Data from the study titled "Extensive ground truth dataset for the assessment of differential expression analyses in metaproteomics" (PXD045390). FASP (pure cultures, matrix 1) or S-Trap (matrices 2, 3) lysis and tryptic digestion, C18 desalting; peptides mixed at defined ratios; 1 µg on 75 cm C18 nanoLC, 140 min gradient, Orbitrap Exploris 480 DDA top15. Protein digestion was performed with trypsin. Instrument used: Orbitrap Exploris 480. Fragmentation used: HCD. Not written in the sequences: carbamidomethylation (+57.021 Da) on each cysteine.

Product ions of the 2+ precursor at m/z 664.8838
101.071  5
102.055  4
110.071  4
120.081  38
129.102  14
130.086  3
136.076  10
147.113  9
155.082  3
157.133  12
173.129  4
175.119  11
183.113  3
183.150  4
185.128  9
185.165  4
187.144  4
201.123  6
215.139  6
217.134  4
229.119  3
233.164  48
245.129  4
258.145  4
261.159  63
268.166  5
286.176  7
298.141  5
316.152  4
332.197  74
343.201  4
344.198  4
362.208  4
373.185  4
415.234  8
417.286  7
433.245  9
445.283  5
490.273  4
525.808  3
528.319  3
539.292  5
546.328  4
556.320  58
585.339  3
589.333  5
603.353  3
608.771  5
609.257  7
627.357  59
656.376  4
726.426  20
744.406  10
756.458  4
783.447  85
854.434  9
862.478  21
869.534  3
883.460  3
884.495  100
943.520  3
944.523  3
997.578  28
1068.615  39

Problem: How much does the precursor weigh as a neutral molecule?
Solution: It is 1327.753 Da, since (m/z − 1.00728) × 2 gives that value.

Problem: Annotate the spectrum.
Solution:
175.119 → y1
556.320 → y5
627.357 → y6
726.426 → y7
783.447 → y8
884.495 → y9
997.578 → y10
1068.615 → y11
261.159 → b2
332.197 → b3
445.283 → b4
546.328 → b5
603.353 → b6
539.292 → y5-17
525.808 → y11-18(2+)
528.319 → b5-18
585.339 → b6-18
233.164 → a2
417.286 → a4
656.376 → parent-17(2+)
155.082 → internal PG
157.133 → internal LA-28
185.128 → internal LA
187.144 → internal LT-28
215.139 → internal LT
258.145 → internal TGV
268.166 → internal VAP
286.176 → internal ALT
101.071 → Q immonium
120.081 → F immonium

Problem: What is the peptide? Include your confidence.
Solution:
1) FLALTGVAPGQVR	90%

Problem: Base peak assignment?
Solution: The signal at m/z 884.495 corresponds to y9, namely the last 9 residues (TGVAPGQVR), charge 1+.

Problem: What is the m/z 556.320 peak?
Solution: Ion y5 is the peak at m/z 556.320: the last 5 residues (PGQVR), charge 1+.

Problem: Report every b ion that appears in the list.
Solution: b2, b3, b4, b5 and b6.